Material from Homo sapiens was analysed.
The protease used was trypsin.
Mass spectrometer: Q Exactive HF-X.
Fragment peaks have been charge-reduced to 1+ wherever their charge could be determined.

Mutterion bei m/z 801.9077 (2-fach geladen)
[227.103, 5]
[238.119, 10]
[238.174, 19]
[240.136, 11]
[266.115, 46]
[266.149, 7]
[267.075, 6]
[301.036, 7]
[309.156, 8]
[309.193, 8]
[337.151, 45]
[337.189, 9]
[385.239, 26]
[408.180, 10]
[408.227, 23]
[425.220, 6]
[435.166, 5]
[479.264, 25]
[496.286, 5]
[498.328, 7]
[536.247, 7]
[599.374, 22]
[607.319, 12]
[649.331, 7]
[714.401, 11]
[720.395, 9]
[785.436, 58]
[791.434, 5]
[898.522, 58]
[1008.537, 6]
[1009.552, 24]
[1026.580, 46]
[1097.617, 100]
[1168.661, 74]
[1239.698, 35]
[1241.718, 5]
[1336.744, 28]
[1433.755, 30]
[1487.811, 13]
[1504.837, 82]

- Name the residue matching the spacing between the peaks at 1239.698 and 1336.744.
  Difference 97.046, in line with proline (P) (residue mass 97.053).

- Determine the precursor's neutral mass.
  That works out to 1601.801 Da: (m/z − 1.00728) × 2.

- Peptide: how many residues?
  Length: 15 residues.

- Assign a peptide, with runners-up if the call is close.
  VS[Phospho]PAAAQLADTLFSK[Label:2H(4)]
Est. probability: 0.99

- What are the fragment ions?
  238.17 y2
240.14 int(PAA)
266.15 b3-H3PO4
267.08 b2
337.19 b4-H3PO4
385.24 y3
408.23 b5-H3PO4
435.17 b4
479.26 b6-H3PO4
498.33 y4
599.37 y5
607.32 b7-H3PO4
714.40 y6
720.40 b8-H3PO4
785.44 y7
791.43 b9-H3PO4
898.52 y8
1009.55 y9-NH3
1026.58 y9
1097.62 y10
1168.66 y11
1239.70 y12
1336.74 y13

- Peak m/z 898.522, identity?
  Peak m/z 898.522 -> y8: the last 8 residues (LADTLFSK), charge 1+.

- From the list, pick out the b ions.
  b2 and b4.

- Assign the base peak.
  m/z 1097.617 is y10: the last 10 residues (AQLADTLFSK), charge 1+.